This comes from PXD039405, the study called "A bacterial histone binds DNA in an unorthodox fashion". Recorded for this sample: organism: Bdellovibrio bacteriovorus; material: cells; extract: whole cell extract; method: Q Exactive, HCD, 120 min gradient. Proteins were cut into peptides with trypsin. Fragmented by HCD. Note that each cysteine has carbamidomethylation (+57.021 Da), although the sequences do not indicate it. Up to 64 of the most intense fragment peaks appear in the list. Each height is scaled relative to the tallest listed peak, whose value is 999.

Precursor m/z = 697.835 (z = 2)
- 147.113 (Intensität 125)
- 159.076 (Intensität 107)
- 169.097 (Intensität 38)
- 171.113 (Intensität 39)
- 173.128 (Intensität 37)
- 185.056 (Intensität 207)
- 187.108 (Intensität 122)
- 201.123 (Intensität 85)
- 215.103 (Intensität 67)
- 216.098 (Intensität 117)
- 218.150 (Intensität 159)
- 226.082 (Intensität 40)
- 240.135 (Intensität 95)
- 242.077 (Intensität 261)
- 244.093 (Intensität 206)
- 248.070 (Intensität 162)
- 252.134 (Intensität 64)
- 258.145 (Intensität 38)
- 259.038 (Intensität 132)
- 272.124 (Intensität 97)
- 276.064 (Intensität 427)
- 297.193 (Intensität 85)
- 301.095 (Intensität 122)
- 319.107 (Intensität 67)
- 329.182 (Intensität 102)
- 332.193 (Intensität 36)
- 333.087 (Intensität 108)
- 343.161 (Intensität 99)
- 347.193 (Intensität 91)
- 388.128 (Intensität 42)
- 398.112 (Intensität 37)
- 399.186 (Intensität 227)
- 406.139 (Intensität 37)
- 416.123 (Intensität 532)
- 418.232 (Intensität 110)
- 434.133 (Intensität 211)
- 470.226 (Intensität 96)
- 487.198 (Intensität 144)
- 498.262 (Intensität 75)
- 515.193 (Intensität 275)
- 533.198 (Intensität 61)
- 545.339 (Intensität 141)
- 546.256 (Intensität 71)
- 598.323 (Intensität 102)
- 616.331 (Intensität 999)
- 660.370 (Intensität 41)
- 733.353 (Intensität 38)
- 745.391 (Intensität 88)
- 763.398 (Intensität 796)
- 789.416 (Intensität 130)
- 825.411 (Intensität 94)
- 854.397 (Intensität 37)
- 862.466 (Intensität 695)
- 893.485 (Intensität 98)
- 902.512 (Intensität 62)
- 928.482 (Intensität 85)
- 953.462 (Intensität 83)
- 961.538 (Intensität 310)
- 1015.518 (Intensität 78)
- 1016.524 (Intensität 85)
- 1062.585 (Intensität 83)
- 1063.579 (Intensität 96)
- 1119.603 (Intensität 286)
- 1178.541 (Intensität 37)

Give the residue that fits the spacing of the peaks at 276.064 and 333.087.
Subtraction gives 57.023, which matches the residue mass of glycine (G) (57.021).

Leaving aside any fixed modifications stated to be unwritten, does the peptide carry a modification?
No.

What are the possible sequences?
DCGTVVFPTAEAK
Posterior probability: 99%

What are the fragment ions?
  147.113 y1
  218.150 y2
  347.193 y3
  418.232 y4
  616.331 y6
  763.398 y7
  862.466 y8
  961.538 y9
  1062.585 y10
  1119.603 y11
  276.064 b2
  333.087 b3
  434.133 b4
  533.198 b5
  201.123 y2-NH3
  329.182 y3-H2O
  598.323 y6-H2O
  745.391 y7-H2O
  416.123 b4-H2O
  515.193 b5-H2O
  248.070 a2
  406.139 a4
  159.076 internal GT
  240.135 internal GTV-H2O
  258.145 internal GTV
  272.124 internal AEA
  301.095 internal CGT-H2O
  319.107 internal CGT
  399.186 internal PTAE
  470.226 internal PTAEA
  1063.579 y10 13C

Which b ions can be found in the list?
b2, b3, b4 and b5.

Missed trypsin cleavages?
Zero.

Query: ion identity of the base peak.
The ion observed at m/z 616.331 is y6. It represents the last 6 residues (PTAEAK), charge 1+.